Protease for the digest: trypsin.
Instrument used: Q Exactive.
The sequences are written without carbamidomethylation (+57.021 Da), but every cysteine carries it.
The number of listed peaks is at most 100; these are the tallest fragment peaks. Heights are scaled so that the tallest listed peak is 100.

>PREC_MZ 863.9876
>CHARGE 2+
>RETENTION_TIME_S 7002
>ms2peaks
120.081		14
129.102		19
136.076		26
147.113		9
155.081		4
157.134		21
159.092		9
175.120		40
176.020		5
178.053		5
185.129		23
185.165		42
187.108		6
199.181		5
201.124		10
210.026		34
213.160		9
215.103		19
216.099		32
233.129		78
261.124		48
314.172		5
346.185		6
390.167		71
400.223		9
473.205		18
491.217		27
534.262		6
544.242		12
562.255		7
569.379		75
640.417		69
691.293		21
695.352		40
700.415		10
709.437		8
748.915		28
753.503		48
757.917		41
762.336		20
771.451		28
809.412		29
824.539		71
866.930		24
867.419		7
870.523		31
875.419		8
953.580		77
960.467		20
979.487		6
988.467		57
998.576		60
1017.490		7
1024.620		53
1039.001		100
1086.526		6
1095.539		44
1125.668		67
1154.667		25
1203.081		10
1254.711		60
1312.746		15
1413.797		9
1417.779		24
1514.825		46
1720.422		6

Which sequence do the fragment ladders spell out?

Given a precursor m/z of 863.9876 and a charge of 2+, the neutral mass equals 1725.961 Da.

Reading from the C-terminal end, the y series starts at water plus a proton (19.018):
y1 175.120: +156.102 = R
y? 569.379: +394.259 = an unread stretch
y? 640.417: +71.038 = A
y? 753.503: +113.086 = L/I
y? 824.539: +71.036 = A
y? 953.580: +129.041 = E
y? 1024.620: +71.040 = A
y? 1125.668: +101.048 = T
y? 1254.711: +129.043 = E
y? 1417.779: +163.068 = Y
y? 1514.825: +97.046 = P
What remains between the final y ion and the whole peptide (MH+)? 212.14 = a gap that fits L/I + V (order open)

Putting the steps together: {212.14}PYETAEALA{394.259}R. This is not a full sequence. L = Leu or Ile.

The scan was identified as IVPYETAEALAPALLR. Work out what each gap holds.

- IV: calculated 212.152, observed 212.14
- PALL: calculated 394.258, observed 394.259
Total: 1725.967 Da calculated, 1725.961 Da from the precursor.

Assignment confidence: 99%
Peak annotations:
ion	m/z
imm Y	136.076
int AL-28	157.134
y1	175.120
int AL	185.129
a2	185.165
b2	213.160
int PY-28	233.129
int PY	261.124
int EAL	314.172
int PYE	390.167
int PYET	491.217
int PYETA	562.255
y5	569.379
y6	640.417
int PYETAE	691.293
y14-18^2	748.915
y7	753.503
y14^2	757.917
y8	824.539
y9	953.580
y10	1024.620
y11	1125.668
y12	1254.711
y13	1417.779
y14	1514.825